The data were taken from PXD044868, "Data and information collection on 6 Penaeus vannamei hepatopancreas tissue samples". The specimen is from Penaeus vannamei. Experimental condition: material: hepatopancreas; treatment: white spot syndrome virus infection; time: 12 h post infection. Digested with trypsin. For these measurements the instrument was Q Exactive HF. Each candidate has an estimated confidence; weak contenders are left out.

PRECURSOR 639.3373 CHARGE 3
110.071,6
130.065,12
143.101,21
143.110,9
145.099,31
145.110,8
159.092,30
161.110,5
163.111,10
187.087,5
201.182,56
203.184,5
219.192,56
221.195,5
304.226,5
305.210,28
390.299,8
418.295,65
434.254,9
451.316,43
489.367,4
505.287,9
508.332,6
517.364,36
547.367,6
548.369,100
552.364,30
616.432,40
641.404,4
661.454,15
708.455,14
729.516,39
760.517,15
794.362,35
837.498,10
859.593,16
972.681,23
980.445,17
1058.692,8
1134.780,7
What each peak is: y1+ +K[+304.2054] (451.316); y2+ +T (552.364); y4+ +GV (708.455); y5+ +E (837.498); b1+ +[+304.2054]-E (434.254); b2+ +A (505.287); b4+ +C[+71.0371]D (794.362); b5+ +W (980.445); imm. W (159.092); whole tag (305.210)
Top candidate: [+304.2054]-EAC[+71.0371]DWVEGVTK[+304.2054], probability 0.75